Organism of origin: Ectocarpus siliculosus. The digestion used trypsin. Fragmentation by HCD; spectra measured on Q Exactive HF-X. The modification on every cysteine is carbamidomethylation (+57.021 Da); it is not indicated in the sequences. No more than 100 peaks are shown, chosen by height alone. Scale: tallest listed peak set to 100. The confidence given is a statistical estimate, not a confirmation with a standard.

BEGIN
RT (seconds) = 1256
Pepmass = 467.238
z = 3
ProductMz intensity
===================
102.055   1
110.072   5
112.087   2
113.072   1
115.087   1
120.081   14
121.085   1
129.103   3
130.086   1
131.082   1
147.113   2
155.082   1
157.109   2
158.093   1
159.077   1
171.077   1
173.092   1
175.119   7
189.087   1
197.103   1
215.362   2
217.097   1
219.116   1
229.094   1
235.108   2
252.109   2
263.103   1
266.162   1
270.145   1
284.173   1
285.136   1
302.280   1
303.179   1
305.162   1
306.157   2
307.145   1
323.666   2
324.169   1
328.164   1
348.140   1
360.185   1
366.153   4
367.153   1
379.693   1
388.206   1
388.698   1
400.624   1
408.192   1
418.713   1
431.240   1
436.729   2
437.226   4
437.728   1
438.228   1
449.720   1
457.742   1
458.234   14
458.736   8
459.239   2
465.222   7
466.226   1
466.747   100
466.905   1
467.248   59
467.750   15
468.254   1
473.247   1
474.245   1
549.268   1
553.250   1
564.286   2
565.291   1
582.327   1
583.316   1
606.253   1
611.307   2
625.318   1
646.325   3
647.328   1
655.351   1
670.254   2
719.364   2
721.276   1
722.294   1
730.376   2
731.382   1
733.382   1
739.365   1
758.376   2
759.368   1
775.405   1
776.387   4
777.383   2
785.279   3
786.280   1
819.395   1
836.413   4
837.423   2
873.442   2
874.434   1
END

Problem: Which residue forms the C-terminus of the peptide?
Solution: That is lysine (K).

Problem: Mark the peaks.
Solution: 147.113 y1, 284.173 y2, 431.240 y3, 625.318 y5, 739.365 y6, 836.413 y7, 418.713 y7(2+), 252.109 b2, 366.153 b3, 465.222 b4, 564.286 b5, 129.103 y1-H2O, 130.086 y1-NH3, 266.162 y2-H2O, 819.395 y7-NH3, 348.140 b3-H2O, 408.192 b8-NH3(2+), 437.226 a4, 328.164 internal NNV, 553.250 internal PNGHF, 110.072 Imm-H, 120.081 Imm-F, 121.085 Imm-F 13C, 367.153 b3 13C, 438.228 a4 13C, 466.226 b4 13C, 565.291 b5 13C, 837.423 y7 13C

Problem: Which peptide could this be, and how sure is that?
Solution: HNNVVPNGHFHK 0.99
Likely co-fragmented peptide: RGPYHFR (2+), giving 175.119 y1, 474.245 b4, 611.307 b5, 719.364 y5, 758.376 b6, 776.387 y6